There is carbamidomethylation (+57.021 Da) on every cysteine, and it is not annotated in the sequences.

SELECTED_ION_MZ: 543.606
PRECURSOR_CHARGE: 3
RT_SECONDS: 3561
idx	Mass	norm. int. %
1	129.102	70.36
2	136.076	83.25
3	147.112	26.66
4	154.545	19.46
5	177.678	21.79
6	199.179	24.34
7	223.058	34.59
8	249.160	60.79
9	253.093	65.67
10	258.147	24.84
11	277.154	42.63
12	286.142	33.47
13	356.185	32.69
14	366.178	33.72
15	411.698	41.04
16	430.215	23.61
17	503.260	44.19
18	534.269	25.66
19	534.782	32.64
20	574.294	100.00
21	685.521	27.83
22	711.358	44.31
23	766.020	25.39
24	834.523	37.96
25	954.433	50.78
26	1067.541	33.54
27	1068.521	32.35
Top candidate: DGLYIIDQHAAQER (prob. 0.90)
Modified residues: none; Explained intensity: 47%; Backbone bonds with an ion: 6 of 13; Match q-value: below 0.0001; Source protein: DNA mismatch repair protein MutL (mutL, Q04MR4); Residues: 466-479; Protein's organism: Streptococcus pneumoniae; Precursor neutral mass: 1627.796 Da
Assignments:
immonium Y 136.076
a3 258.147
b3 286.142
y6²⁺ 356.185
y7-NH3²⁺ 411.698
y4 503.260
y9²⁺ 534.269
y5 574.294
y6 711.358
y8 954.433
y9 1067.541

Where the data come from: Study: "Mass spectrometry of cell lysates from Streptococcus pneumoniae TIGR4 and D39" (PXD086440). Organisms in this study: Streptococcus pneumoniae TIGR4 and Streptococcus pneumoniae D39. The sample: strain: TIGR4; genotype: wild type; material: cell lysate; extract: size-exclusion fractions 4-5, >10 kDa, SDS-PAGE band. Cleaved with trypsin. These spectra were measured on Q Exactive HF.